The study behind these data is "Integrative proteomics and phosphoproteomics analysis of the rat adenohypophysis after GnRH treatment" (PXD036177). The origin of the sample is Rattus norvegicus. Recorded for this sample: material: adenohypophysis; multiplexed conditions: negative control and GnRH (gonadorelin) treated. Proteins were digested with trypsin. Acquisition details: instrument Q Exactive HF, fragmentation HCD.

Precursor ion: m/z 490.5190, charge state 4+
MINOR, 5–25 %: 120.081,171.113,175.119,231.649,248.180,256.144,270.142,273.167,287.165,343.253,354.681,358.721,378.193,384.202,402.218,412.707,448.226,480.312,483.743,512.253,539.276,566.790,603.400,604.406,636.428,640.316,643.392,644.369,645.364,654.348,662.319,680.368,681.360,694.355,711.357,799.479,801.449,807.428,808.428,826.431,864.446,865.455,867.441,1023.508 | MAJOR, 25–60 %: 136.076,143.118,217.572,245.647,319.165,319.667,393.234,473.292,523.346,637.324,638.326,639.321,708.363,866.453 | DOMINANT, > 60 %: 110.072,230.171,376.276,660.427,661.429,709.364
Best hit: [+229.1629]-GDHLDGAAGHYLFK[+229.1629]
ID confidence: very strong
Alternative assignments: none
Mods: a TMT 6/10/11-plex tag on the N-terminus and a TMT 6/10/11-plex tag on K14; Molecular formula: C84[13C]8H137N21[15N]2O24; Error: +2.7 ppm; Matched intensity: 34%; From protein: U6 small nuclear RNA (adenine-(43)-N(6))-methyltransferase (Mettl16, D3Z9M1); Protein positions: 496-509; Measured neutral mass: 1958.047 Da; Stretches of unproven order: G1-D2
Matched peaks: 110.072 [immonium H], 120.081 [immonium F], 136.076 [immonium Y], 230.171 [whole tag], 270.142 [b3 2+], 376.276 [y1], 384.202 [b5 2+], 402.218 [b2], 412.707 [b6 2+], 448.226 [b7 2+], 483.743 [b8 2+], 512.253 [b9 2+], 523.346 [y2], 539.276 [b3], 636.428 [y3], 654.348 [y10 2+], 662.319 [b11 2+], 799.479 [y4], 1023.508 [b9]
Likely also present: [+229.1629]-YPM[+15.9949]AVGLNK[+229.1629] (3+, m/z 489.62): 603.400 [y3], 637.324 [b3], 660.427 [y4], 807.428 [b5], 864.446 [b6]